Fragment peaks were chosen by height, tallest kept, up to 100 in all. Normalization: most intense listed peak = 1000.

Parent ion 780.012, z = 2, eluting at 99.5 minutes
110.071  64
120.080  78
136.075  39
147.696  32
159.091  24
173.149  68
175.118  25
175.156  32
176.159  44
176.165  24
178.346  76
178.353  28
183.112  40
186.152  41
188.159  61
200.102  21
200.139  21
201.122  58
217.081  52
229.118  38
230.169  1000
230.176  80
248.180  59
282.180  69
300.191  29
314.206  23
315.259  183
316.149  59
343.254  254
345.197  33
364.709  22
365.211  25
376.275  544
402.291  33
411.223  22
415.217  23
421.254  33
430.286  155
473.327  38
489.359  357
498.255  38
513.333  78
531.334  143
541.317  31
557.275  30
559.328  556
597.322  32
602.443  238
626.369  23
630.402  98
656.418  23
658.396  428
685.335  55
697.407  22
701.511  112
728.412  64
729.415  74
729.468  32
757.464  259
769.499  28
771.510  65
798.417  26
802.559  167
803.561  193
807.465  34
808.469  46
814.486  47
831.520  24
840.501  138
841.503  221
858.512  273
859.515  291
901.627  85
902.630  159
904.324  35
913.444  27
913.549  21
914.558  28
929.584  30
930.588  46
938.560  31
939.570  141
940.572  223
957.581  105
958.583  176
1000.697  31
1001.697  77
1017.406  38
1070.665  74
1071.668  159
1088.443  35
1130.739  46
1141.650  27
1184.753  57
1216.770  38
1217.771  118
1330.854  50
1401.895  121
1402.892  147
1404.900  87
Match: [TMT6plex]-LSEVVTVILK[TMT6plex] (confident)
Modified residues: a TMT 6/10/11-plex tag on the N-terminus and a TMT 6/10/11-plex tag on K10 | Source protein: Tubulin-specific chaperone D (Tbcd, Q8BYA0) | Residues: 439-448 | Neutral mass: 1558.009 Da | Residues whose order the peaks leave open: none
Interpreted peaks: {"y1 +K[TMT6plex]": 376.275, "y2 +L": 489.359, "y3 +I": 602.443, "y4 +V": 701.511, "y5 +T": 802.559, "y6 +V": 901.627, "y7 +V": 1000.697, "y9 +SE": 1216.770, "b1 +[TMT6plex]-L": 343.254, "b2 +S": 430.286, "b3 +E": 559.328, "b4 +V": 658.396, "b5 +V": 757.464, "b6 +T": 858.512, "b7 +V": 957.581, "b8 +I": 1070.665, "b3-H2O": 541.317, "b6-H2O": 840.501, "b7-H2O": 939.570, "a1": 315.259, "a2": 402.291, "a3": 531.334, "a4": 630.402, "a5": 729.468, "a7": 929.584, "VT-H2O internal": 183.112, "VT internal": 201.122, "SE internal": 217.081, "EV internal": 229.118, "VVT-H2O internal": 282.180, "VVT internal": 300.191, "TVI internal": 314.206, "SEV internal": 316.149, "SEVV internal": 415.217, "intact tag": 230.169, "b6 isotope": 859.515}

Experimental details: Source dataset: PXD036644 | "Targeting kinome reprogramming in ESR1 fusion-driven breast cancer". Species listed for the study: Homo sapiens and Mus musculus. The sample was digested using trypsin. Precursors were fragmented using HCD; instrument: LTQ Orbitrap.